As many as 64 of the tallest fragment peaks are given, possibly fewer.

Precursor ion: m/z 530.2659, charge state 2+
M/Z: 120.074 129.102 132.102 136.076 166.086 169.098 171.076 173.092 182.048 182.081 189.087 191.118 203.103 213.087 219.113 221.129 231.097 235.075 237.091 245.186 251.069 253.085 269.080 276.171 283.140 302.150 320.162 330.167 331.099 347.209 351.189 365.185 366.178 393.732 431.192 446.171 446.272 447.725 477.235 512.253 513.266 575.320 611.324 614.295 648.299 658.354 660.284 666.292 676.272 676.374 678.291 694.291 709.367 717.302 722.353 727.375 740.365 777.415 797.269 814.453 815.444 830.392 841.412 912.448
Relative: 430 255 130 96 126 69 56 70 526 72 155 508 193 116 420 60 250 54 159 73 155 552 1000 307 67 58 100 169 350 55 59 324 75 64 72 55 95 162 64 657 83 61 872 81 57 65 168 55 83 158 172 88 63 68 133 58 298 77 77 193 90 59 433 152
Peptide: FATEVFKAM[Oxidation], very high, 99%
Elemental formula: C49H74N10O14S
Theoretical neutral mass: 1058.5107 Da
Matched intensity: 40%
Backbone bonds with an ion: 7 of 8
Taxon: Homo sapiens
Measured neutral mass: 1058.517 Da
Annotated peaks:
237.091,y2
365.185,y3
512.253,y4
611.324,y5
740.365,y6
841.412,y7
912.448,y8
219.113,b2
320.162,b3
173.092,y2-CH4SO
722.353,y6-H2O
777.415,y7-CH4SO
447.725,y8-H2O++
302.150,b3-H2O
431.192,b4-H2O
191.118,a2
330.167,int TEV
347.209,int FKA
477.235,int TEVF

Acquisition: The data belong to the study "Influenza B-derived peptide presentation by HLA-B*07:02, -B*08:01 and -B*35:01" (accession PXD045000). The sample originates from Homo sapiens. Experimental condition: strain: C1R.B*35:01; material: B-lymphoblastoid cells; genotype: transfected with HLA-B*35:01; treatment: uninfected; extract: HLA class I peptides immunopurified with W6/32 antibody; fraction: pool 3. Protease digestion: not performed. Tandem mass spectra were obtained on Q Exactive.